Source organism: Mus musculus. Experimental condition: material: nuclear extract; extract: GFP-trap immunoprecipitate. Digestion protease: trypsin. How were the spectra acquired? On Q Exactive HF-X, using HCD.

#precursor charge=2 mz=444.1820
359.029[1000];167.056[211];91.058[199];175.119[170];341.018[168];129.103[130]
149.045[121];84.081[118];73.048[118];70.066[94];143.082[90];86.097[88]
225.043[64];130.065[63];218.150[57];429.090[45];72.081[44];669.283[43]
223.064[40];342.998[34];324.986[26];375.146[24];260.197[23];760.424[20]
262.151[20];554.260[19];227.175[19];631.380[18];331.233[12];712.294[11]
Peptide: SMDYESR [strong]
PTMs: none; Monoisotopic mass: 886.3491 Da; Error: +0.4 ppm; Share of listed intensity explained: 8%; Bond coverage: 4 of 6; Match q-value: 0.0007; Organism: Mus musculus; Stretches of unproven order: S1-M2, Y4-E5
Annotation:
359.029[1000] (none);167.056[211] (none);91.058[199] (none);175.119[170] (y1);341.018[168] (none);129.103[130] (none)
149.045[121] (none);84.081[118] (none);73.048[118] (none);70.066[94] (none);143.082[90] (none);86.097[88] (none)
225.043[64] (none);130.065[63] (none);218.150[57] (none);429.090[45] (none);72.081[44] (none);669.283[43] (y5)
223.064[40] (none);342.998[34] (none);324.986[26] (none);375.146[24] (none);260.197[23] (none);760.424[20] (none)
262.151[20] (y2);554.260[19] (y4);227.175[19] (none);631.380[18] (none);331.233[12] (none);712.294[11] (none)